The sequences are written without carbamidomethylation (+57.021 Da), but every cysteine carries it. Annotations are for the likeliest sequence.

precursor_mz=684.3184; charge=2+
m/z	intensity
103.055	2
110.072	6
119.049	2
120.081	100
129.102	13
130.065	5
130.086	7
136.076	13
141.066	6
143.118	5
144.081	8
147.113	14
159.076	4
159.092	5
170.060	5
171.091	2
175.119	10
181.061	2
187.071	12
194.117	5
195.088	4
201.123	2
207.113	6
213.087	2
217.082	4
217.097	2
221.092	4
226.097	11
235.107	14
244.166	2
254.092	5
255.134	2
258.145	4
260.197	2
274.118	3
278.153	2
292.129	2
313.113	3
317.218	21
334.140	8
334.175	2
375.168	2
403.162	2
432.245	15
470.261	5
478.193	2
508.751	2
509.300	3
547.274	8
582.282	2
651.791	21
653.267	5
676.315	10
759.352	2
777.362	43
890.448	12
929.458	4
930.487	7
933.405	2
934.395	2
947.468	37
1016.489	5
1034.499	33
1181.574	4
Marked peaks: y1 = 147.113, y2 = 260.197, y3 = 317.218, y4 = 432.245, y5 = 547.274, y6 = 676.315, y7 = 777.362, y8 = 890.448, y9 = 947.468, y10 = 1034.499, y11 = 1181.574, b2 = 187.071, b3 = 334.140, b5 = 478.193, y1-H2O = 129.102, y1-NH3 = 130.086, y7-H2O = 759.352, y9-H2O = 929.458, y10-H2O = 1016.489, y10-H2O²⁺ = 508.751, y11-H2O²⁺ = 582.282, b4-H2O = 403.162, a2 = 159.076, internal FS-CO = 207.113, internal FS-H2O = 217.097, internal FS = 235.107, internal SGL = 258.145, internal FSG-H2O = 274.118, internal FSG = 292.129, immonium F = 120.081
Ranked matches: {"ADFSGLTEDN(deam)GLK": 0.99}
Modified residues: deamidation on N10; Precursor mass error: -2.2 ppm; Explained intensity: 71%; Backbone bonds with an ion: 11 of 12; Protein: Thyroxine-binding globulin (SERPINA7, P05543); Protein positions: 333-345; Precursor neutral mass: 1366.622 Da; Residues the ladder does not order: A1-D2

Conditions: Origin (species): Homo sapiens. Recorded for this sample: extract: depleted plasma, basic reversed-phase peptide fraction; fraction: 3. MS2 fragmentation method: HCD.